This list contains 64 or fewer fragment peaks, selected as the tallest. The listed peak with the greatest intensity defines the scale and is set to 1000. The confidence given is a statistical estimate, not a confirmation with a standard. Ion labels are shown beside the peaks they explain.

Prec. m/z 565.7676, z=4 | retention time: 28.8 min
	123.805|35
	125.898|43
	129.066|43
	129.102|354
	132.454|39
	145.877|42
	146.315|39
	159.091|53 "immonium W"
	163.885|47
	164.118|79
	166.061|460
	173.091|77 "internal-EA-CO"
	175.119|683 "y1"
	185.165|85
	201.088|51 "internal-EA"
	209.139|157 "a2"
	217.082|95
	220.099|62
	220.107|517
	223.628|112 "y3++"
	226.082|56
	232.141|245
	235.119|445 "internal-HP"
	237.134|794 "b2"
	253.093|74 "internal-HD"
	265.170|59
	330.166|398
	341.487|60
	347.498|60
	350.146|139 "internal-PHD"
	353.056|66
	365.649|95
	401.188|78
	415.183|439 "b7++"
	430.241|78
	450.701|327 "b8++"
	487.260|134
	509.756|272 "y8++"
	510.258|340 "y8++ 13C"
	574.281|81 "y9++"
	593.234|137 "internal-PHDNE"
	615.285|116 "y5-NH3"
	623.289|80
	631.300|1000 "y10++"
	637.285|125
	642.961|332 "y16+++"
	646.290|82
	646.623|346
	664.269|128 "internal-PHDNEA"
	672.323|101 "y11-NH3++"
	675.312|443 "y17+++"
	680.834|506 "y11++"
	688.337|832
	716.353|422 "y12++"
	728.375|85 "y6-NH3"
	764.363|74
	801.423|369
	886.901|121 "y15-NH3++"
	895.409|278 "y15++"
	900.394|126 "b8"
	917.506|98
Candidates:
* VHPHDNEAVNESWIADRDR [0.99]
Modified residues: none
Bonds covered: 10 of 18
Measured neutral mass: 2259.041 Da
Looks chimeric with: TDIISNGPASR (2+), giving b2 217.082, b3 330.166, y4 430.241, y5 487.260, y7 688.337, y8 801.423

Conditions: This sample is of Candidatus Thiodictyon syntrophicum str. Cad16 origin. Experimental condition: strain: Cad16T; genome: GCA_002813775.1; material: cells from in situ dialysis bag culture; medium: autotrophic Pfennig's medium II; setting: Lake Cadagno chemocline, in situ. Protease used: trypsin. These are HCD spectra acquired on Q Exactive.